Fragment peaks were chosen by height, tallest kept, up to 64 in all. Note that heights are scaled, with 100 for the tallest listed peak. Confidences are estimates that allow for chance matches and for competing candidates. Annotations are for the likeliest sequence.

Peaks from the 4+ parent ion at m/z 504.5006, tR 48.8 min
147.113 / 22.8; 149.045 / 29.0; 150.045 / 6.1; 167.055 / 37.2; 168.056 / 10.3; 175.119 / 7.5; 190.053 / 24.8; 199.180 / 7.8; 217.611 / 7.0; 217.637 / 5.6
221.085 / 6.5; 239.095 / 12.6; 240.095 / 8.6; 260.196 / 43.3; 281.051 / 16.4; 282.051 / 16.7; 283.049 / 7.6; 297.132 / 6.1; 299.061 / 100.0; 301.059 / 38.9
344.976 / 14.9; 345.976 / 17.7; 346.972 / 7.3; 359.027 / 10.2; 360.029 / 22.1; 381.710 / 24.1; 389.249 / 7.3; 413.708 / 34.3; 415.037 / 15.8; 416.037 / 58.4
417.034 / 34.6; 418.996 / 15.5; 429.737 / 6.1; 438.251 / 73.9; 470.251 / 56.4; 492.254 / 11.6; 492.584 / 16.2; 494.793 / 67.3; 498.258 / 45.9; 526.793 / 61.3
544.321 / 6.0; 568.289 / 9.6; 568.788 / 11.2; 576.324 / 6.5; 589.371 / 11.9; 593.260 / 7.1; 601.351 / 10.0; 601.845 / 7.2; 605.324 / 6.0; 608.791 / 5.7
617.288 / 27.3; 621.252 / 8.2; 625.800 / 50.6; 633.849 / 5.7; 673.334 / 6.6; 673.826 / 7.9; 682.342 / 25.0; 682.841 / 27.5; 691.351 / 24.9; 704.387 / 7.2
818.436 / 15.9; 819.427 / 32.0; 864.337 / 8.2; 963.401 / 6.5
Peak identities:
175.119 y1
413.708 y7^2+
470.251 y8^2+
526.793 y9^2+
576.324 y10^2+
621.252 b6
864.337 b8
963.401 b9
605.324 y5-NH3
381.710 y7-CH4SO^2+
438.251 y8-CH4SO^2+
494.793 y9-CH4SO^2+
593.260 a6
Possible identities:
* SSEM[Oxidation]GIENVILGM[Oxidation]PHRGR (90%)
PTMs: oxidation on M4 and oxidation on M13 | Calculated mass: 2013.9724 Da | Explained intensity: 27% | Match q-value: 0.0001 | Protein's organism: Mus musculus | Observed mass: 2013.973 Da | Order taken from the database: S1-I6, E7-N8, G12-G17

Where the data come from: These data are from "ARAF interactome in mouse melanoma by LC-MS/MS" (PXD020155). Species of origin: Mus musculus. NP40 lysis; anti-ARAF immunoprecipitation with protein-A magnetic beads; on-bead trypsin/LysC digestion; C18 StageTip desalting; nanoLC on a 50 cm C18 column; Q Exactive HF-X, data-dependent top-20 HCD, label-free. Recorded for this sample: strain: NRAS-mutated mouse melanoma cells; material: cultured melanoma cells; medium: HAM F-12 with 10% fetal bovine serum; extract: anti-ARAF immunoprecipitation, on-bead tryptic digest. For digestion, trypsin was used. Setup: Q Exactive HF-X, HCD.